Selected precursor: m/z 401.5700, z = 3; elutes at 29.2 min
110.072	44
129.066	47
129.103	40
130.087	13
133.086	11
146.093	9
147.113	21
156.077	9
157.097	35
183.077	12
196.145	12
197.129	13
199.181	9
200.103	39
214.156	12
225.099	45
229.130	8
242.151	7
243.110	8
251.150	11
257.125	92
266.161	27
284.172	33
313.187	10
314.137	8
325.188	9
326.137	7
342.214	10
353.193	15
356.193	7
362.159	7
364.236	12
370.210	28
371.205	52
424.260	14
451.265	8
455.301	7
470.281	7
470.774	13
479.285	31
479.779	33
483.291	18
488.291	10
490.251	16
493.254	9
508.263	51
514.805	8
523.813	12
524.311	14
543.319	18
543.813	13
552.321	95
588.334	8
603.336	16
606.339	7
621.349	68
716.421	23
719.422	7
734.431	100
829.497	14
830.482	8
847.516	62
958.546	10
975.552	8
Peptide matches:
- VGAQILLHSHK (prob. 0.90)
Modified residues: none
Calculated monoisotopic mass: 1201.6931 Da
Mass error: -4.1 ppm
Intensity explained: 83%
Cleavages seen: 10 of 10
Protein: Cytosolic non-specific dipeptidase (CNDP2, Q96KP4)
Organism: Homo sapiens
Precursor neutral mass: 1201.688 Da
Residues whose order the peaks leave open: none
Peak labels: y6 734.43, y10^2+ 552.32, internal GAQ 257.13, y5 621.35, y7 847.52, y3 371.21, y4 508.26, internal GA 129.07, internal HS 225.10, imm(H) 110.07, a2 129.10, internal AQ 200.10, b2 157.10, y2 284.17, y8-NH3^2+ 479.78, y8-H2O^2+ 479.29, internal GAQI 370.21, y2-H2O 266.16, y6-H2O 716.42, y1 147.11, y10-H2O^2+ 543.32, y5-H2O 603.34, y4-H2O 490.25, y3-H2O 353.19, y7^2+ 424.26, y9^2+ isotope 524.31, y1-NH3 130.09, internal QI-CO 214.16, internal LLH 364.24, y9^2+ 523.81, internal LH 251.15, internal AQI 313.19, y8^2+ 488.29, y8-NH3 958.55, b5-H2O 451.27, y9-H2O^2+ 514.81, y7-NH3 830.48, internal HSH 362.16, b4 356.19, internal QI 242.15

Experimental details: Sample origin: Homo sapiens. Fragmented by HCD.